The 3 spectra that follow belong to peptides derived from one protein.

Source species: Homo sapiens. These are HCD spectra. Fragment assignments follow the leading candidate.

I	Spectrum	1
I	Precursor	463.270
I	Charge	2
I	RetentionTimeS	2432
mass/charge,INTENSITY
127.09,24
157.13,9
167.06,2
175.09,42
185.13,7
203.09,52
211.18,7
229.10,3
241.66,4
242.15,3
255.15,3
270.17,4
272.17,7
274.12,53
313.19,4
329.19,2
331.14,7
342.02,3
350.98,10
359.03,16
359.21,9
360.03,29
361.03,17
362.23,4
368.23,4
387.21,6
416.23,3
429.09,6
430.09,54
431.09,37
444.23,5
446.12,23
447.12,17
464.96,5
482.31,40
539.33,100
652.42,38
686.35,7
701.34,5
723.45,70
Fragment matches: 272.17: y2, 482.31: y4, 241.66: y4++, 539.33: y5, 270.17: y5++, 652.42: y6, 723.45: y7, 362.23: y7++, 203.09: b2, 274.12: b3, 387.21: b4, 444.23: b5, 255.15: y2-NH3, 368.23: y3-NH3, 175.09: a2, 359.21: a4, 416.23: a5, 157.13: internal AL-CO, 185.13: internal AL, 242.15: internal ALG
Possible identities:
1. AMALGPLPR | 99%

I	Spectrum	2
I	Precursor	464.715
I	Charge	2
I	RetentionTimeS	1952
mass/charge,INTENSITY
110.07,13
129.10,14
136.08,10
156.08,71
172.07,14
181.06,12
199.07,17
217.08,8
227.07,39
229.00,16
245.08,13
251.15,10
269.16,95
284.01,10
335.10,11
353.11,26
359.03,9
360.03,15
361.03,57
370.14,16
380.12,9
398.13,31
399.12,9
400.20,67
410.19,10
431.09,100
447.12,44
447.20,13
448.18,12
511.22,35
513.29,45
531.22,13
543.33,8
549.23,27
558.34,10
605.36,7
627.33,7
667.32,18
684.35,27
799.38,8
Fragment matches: 156.08: y1, 269.16: y2, 400.20: y3, 513.29: y4, 627.33: y5, 684.35: y6, 799.38: y7, 245.08: b2, 251.15: y2-H2O, 667.32: y6-NH3, 227.07: b2-H2O, 398.13: b4-H2O, 399.12: b4-NH3, 511.22: b5-H2O, 217.08: a2, 172.07: internal GN, 110.07: immonium H
Possible identities:
1. EDGNLMLH | 99%

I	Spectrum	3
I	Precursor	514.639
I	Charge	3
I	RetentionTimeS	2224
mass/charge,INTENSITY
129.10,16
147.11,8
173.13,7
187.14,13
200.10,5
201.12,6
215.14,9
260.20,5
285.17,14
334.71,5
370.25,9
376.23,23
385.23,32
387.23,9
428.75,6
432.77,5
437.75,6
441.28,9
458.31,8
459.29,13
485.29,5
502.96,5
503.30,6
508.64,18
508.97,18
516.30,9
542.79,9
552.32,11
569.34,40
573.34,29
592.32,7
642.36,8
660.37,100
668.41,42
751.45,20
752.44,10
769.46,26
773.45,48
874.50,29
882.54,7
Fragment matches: 147.11: y1, 260.20: y2, 459.29: y4, 573.34: y5, 660.37: y6, 773.45: y7, 387.23: y7++, 874.50: y8, 437.75: y8++, 370.25: b3, 441.28: b4, 569.34: b5, 285.17: b5++, 668.41: b6, 334.71: b6++, 769.46: b7, 385.23: b7++, 882.54: b8, 485.29: b9++, 129.10: y1-H2O, 642.36: y6-H2O, 428.75: y8-H2O++, 552.32: b5-NH3, 751.45: b7-H2O, 376.23: b7-H2O++, 432.77: b8-H2O++, 508.64: precursor-H2O+++, 173.13: internal VT-CO, 187.14: internal TL-CO, 200.10: internal QA, 201.12: internal VT, 215.14: internal TL, 508.97: precursor-H2O+++ 13C
Possible identities:
1. KLQAQVTLSNAQLK | 99%

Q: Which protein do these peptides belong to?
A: TNFAIP3-interacting protein 1 (TNIP1, Q15025).

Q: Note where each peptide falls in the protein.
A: AMALGPLPR (144-152), EDGNLMLH (153-160), KLQAQVTLSNAQLK (496-509).

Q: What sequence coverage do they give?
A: 5%, that is 31 of 636 residues.